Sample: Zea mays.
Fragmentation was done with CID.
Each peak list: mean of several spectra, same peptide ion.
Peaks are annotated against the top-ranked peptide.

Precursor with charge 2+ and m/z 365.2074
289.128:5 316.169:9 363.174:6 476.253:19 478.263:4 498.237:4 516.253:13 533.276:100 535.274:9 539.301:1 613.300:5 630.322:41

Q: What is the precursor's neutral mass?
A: Evaluating 2 × (m/z − 1.00728) gives 728.400 Da.

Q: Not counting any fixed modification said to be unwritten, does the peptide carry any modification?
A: No, nothing to report.

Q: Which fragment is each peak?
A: 289.128 (y2-NH3), 363.174 (y3), 476.253 (y4), 516.253 (y5-NH3), 533.276 (y5), 613.300 (y6-NH3), 630.322 (y6)

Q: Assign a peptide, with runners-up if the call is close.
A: VPGLGMR
ID confidence: 99%

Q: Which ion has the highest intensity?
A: At m/z 533.276: y5, corresponding to the last 5 residues (GLGMR), charge 1+.

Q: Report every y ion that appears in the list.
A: y3, y4, y5 and y6.

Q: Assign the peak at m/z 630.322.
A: The peak at m/z 630.322 comes from y6, that is, the last 6 residues (PGLGMR), charge 1+.